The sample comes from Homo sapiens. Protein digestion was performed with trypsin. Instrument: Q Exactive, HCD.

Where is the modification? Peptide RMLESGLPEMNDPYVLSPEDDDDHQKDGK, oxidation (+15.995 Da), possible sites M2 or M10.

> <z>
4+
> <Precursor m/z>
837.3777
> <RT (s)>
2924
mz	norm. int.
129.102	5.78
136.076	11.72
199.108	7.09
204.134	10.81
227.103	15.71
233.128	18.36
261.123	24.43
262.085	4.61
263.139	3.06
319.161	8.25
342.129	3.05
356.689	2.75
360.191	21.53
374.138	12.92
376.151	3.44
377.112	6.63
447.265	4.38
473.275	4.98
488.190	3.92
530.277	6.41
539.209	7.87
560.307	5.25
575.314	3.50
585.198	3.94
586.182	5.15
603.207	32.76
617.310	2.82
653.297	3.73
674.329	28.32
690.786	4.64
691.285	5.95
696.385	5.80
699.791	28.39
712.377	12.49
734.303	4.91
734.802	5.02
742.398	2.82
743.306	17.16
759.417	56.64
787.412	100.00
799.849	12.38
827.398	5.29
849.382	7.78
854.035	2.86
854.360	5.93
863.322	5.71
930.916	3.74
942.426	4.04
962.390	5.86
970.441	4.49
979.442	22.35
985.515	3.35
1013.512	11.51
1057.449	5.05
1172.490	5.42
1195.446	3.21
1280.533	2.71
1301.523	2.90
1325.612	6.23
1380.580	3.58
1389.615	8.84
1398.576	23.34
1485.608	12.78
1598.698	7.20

So it is M10: RMLESGLPEM[+15.9949]NDPYVLSPEDDDDHQKDGK. M10, not M2, is consistent with b6 at 674.329, b7 at 787.412 and b9 at 1013.512.

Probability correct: 99%
Ions assigned:
y1-18 129.102
imm(Y) 136.076
int PE-28 199.108
y2 204.134
int PE 227.103
int PY-28 233.128
int PY 261.123
int M[+15.9949]N 262.085
int YV 263.139
y3 319.161
int PED 342.129
y6(2+) 356.689
int PYV 360.191
int PEM[+15.9949] 374.138
int DPY 376.151
int M[+15.9949]ND 377.112
int PYVL 473.275
b4 530.277
int PYVLS 560.307
y5 575.314
int PEM[+15.9949]ND 603.207
b5 617.310
y17(3+) 653.297
b6 674.329
y12-18(2+) 690.786
y12-17(2+) 691.285
y12(2+) 699.791
y6 712.377
y13-18(2+) 734.303
y13-17(2+) 734.802
y13(2+) 743.306
a7 759.417
b7 787.412
y14(2+) 799.849
y7 827.398
y15(2+) 849.382
y22(3+) 854.035
y16(2+) 930.916
y8 942.426
y17-18(2+) 970.441
y17(2+) 979.442
a9 985.515
b9 1013.512
y9 1057.449
y10 1172.490
y22(2+) 1280.533
y11 1301.523
b12-64 1325.612
b12 1389.615
y12 1398.576
y13 1485.608
y14 1598.698